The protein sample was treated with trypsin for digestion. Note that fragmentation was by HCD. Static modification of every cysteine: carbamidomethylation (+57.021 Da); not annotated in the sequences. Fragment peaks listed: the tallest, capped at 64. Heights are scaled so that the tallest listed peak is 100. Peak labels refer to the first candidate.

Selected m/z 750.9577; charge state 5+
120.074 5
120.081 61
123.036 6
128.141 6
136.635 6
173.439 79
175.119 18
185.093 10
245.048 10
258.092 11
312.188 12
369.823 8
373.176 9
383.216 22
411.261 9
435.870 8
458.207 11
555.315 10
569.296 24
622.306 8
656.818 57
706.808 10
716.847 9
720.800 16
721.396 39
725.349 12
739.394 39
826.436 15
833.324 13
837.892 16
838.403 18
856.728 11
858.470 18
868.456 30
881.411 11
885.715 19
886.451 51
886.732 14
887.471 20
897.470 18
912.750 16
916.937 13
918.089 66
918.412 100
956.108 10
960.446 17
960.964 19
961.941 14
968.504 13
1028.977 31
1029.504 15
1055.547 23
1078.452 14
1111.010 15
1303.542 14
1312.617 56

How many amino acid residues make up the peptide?
35 amino acid residues.

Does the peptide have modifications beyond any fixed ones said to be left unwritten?
None to report.

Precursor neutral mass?
Multiplying (m/z − 1.00728) by 5 gives a neutral mass of 3749.752 Da.

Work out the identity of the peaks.
175.119: y1 +R
383.216: y3 +AH
569.296: y4 +W
826.436: y7 +SGL
897.470: y8 +A
968.504: y9 +A
1055.547: y10 +S
1312.617: y12 +PC
656.818: y12++
725.349: y13++ +H
837.892: y15++ +PQ
881.411: y16++ +S
916.937: y17++ +A
960.446: y18++ +S
1028.977: y19++ +H
856.728: y23+++
885.715: y24+++ +S
918.089: y25+++ +P
411.261: b4
555.315: b6 +SG
739.394: b8 +PS
886.451: b9 +F
721.396: b8-H2O
868.456: b9-H2O
858.470: a9
185.093: int PS
258.092: int PC
120.081: Imm-F

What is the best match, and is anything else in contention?
1) VPLTSGPSFLPSSTCYHSASPQHPCSAASGLWAHR (99%)

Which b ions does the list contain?
b4, b6, b8 and b9.